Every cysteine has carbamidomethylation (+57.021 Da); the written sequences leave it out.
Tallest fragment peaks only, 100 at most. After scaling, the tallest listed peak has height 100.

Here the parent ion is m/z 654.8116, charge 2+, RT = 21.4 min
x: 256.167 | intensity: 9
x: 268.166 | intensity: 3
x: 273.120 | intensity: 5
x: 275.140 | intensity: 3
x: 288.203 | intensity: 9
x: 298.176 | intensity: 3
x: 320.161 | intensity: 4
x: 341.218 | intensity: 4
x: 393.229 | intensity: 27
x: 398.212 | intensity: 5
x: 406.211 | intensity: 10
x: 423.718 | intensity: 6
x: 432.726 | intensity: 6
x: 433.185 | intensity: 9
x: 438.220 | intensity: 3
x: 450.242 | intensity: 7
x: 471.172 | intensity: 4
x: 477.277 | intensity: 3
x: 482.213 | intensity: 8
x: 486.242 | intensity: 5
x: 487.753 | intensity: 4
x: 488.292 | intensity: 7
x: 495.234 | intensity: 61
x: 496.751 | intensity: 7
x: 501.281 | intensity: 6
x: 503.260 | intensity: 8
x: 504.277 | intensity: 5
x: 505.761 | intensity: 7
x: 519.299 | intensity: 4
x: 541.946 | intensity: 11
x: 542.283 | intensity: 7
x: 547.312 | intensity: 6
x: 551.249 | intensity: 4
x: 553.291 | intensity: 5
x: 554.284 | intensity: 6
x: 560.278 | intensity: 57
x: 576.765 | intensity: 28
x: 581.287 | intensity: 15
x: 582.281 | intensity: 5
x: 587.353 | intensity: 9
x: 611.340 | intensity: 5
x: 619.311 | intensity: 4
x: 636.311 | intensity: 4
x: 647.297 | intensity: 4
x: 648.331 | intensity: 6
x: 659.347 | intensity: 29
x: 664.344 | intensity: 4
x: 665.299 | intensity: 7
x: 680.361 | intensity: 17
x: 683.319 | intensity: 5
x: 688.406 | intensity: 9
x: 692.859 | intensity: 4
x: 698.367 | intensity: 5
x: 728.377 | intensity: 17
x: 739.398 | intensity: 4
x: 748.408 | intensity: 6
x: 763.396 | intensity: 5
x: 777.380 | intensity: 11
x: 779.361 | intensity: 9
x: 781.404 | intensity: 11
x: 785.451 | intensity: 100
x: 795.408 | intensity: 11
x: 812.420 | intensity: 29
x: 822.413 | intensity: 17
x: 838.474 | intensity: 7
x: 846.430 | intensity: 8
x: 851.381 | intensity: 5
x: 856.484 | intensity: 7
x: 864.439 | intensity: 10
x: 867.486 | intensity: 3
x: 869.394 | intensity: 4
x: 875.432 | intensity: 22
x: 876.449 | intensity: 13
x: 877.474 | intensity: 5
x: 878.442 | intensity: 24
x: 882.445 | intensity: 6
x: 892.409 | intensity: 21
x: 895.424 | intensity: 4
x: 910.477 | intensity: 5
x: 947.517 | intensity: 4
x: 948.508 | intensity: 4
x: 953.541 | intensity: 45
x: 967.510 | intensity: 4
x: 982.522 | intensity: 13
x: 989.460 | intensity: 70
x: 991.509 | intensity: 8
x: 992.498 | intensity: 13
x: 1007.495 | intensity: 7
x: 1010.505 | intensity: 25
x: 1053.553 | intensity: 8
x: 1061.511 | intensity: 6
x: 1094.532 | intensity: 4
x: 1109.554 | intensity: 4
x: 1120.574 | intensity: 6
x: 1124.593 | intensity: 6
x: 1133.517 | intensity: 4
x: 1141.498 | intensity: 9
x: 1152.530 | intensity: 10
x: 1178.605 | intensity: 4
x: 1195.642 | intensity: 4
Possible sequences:
- GVYPDEEIAGMK | 0.99
PTMs: none
Elemental formula: C57H89N13O20S
Monoisotopic mass: 1307.6068 Da
Precursor error: +1.4 ppm
Backbone bonds with an ion: 6 of 11
Taxon: Myxococcus xanthus
Peak annotations:
320.161 → b3
406.211 → y4
471.172 → int(PDEE)
495.234 → y9++
519.299 → y5
576.765 → y10++
777.380 → y7
892.409 → y8
989.460 → y9
1152.530 → y10
Probably co-isolated: LCAHVVTTQPAPTVAELR (3+, m/z 655.02): y2 288.203, b5 581.287, y5 587.353, b7 781.404, y7 785.451, y8 856.484, b8 882.445, y9 953.541, b9 1010.505, b11 1178.605

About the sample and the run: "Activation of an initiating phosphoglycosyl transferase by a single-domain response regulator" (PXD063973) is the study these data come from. Organism(s): Myxococcus xanthus DK 1622. For digestion, trypsin was used. The mass spectrometer used was Orbitrap Exploris 480, with HCD as the fragmentation method.